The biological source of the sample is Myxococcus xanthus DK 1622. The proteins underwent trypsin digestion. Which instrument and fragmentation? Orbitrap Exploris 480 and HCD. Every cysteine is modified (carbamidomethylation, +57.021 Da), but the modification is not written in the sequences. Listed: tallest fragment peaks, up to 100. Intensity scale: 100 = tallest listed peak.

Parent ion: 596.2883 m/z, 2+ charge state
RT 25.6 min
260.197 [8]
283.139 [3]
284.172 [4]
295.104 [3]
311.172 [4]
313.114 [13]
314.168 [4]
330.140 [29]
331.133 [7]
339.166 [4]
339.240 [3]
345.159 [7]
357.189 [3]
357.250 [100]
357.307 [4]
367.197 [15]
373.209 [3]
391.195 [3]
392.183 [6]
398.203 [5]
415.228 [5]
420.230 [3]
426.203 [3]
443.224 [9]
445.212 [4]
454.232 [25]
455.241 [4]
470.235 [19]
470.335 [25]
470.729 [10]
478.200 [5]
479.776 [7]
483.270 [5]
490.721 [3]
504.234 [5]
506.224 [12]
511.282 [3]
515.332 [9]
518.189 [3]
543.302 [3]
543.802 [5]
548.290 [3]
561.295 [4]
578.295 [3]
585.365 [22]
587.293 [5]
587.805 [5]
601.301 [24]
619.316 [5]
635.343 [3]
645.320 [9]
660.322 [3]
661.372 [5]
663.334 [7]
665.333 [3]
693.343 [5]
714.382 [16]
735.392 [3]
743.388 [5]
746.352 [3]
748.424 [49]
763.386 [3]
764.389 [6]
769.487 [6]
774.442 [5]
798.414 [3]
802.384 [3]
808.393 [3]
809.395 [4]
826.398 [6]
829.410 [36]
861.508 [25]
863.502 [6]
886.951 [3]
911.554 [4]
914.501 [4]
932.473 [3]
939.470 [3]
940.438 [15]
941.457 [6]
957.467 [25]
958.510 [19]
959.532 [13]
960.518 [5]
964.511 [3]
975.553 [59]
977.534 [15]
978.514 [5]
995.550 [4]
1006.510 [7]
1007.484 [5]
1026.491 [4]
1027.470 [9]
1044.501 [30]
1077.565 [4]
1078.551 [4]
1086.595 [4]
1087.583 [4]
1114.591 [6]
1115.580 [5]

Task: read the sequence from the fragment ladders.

Charge 2+ and m/z 596.2883 put the neutral mass of the precursor at 1190.562 Da.

y ions, from the C-terminus, starting at water plus a proton (19.018):
y(n) 367.197: +348.179 = an unassigned stretch
y(n) 454.232: +87.035 = S
y(n) 601.301: +147.069 = F
y(n) 714.382: +113.081 = L/I
y(n) 829.410: +115.028 = D
y(n) 957.467: +128.057 = Q
y(n) 1044.501: +87.034 = S
MH+ exceeds the last y ion by 147.07, corresponding to F

These steps get as far as FSQDLFS<348.179>, leaving the gaps open. Leu and Ile weigh the same, so both are written L.

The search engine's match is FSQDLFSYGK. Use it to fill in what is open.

The gap of 348.179 is YGK, calculated 348.180.
The peptide's calculated mass is 1190.561 Da.

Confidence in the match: confident
Peak annotations: 345.159: b3-H2O, 367.197: y3, 454.232: y4, 470.235: y8-H2O^2, 470.729: y8-NH3^2, 478.200: b4, 587.293: p-H2O^2, 601.301: y5, 714.382: y6, 829.410: y7, 939.470: y8-H2O, 940.438: y8-NH3, 957.467: y8, 1026.491: y9-H2O, 1027.470: b9-H2O, 1044.501: y9
Probably co-isolated: SQNLYDIPLK (2+), giving 260.197: y2, 330.140: b3, 357.250: y3, 443.224: b4, 470.335: y4, 585.365: y5, 748.424: y6, 861.508: y7, 975.553: y8